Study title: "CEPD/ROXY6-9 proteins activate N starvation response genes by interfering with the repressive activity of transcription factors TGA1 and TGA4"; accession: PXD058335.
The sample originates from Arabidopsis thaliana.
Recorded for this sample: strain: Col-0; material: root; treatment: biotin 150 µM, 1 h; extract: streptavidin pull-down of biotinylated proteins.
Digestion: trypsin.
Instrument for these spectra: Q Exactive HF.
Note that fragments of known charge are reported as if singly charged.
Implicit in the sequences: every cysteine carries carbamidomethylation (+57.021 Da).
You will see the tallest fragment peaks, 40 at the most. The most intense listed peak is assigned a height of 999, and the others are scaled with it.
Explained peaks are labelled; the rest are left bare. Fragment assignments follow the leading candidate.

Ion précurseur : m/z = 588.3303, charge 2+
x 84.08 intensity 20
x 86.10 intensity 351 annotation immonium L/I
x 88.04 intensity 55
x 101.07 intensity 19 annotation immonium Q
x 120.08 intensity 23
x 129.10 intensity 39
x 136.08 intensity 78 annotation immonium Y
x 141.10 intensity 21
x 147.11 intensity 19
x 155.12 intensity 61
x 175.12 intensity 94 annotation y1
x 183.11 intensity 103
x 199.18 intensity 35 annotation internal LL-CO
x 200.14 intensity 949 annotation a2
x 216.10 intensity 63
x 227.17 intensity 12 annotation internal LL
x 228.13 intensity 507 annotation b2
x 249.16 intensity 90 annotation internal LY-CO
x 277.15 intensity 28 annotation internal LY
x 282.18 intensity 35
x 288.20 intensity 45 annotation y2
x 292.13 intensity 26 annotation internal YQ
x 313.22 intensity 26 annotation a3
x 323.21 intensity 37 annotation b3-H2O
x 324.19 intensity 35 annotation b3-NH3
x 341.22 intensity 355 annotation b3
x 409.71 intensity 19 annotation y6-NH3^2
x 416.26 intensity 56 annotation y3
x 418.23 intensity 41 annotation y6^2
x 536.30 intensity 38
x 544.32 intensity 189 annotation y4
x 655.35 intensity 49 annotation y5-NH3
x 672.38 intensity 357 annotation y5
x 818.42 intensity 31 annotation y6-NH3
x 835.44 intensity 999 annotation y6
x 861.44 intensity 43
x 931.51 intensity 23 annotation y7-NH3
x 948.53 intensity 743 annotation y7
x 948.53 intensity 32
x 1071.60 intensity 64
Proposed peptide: NLLYQQQLR
Chance of being right: 0.99
Next best: none
Theoretical neutral mass: 1174.6459 Da | Intensity explained: 89% | Bond coverage: 7 of 8